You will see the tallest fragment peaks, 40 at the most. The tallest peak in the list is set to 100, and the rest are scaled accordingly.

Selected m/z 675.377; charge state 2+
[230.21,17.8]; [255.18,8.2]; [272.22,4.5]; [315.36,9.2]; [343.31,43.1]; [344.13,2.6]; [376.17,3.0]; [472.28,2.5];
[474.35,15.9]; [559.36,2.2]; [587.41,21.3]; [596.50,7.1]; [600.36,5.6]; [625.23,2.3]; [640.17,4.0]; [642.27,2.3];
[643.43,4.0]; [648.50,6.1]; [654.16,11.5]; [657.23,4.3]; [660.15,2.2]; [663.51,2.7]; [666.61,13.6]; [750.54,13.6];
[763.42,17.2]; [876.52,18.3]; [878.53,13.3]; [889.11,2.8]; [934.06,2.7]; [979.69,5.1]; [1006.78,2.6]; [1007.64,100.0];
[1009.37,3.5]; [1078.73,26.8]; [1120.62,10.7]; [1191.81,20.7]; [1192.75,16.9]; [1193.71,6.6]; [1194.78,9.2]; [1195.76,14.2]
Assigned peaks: 255.18 (y2-NH3) | 272.22 (y2) | 315.36 (a1) | 343.31 (y3 or b1) | 472.28 (y4) | 474.35 (b2) | 559.36 (a3) | 587.41 (b3) | 600.36 (y5) | 666.61 (precursor-H2O(2+)) | 750.54 (b4) | 763.42 (y6) | 876.52 (y7) | 878.53 (b5) | 979.69 (a6) | 1007.64 (y8 or b6) | 1078.73 (b7)
Ranked matches:
  (tmt)-IMLYQEAPR: 99%
Mods: a TMT 6/10/11-plex tag on the N-terminus
Monoisotopic mass: 1348.7376 Da
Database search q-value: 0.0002
Organism: Paratrimastix pyriformis
Precursor neutral mass: 1348.739 Da
Residues the ladder does not order: I1-M2, E6-A7, P8-R9

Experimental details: Derived from Paratrimastix pyriformis. Experimental condition: material: cells; tmt channels: differential centrifugation subcellular fractions (LOPIT). Protease used: trypsin. Fragmentation by CID; spectra measured on Orbitrap Fusion. Expect fragment mass errors of up to 0.5 m/z.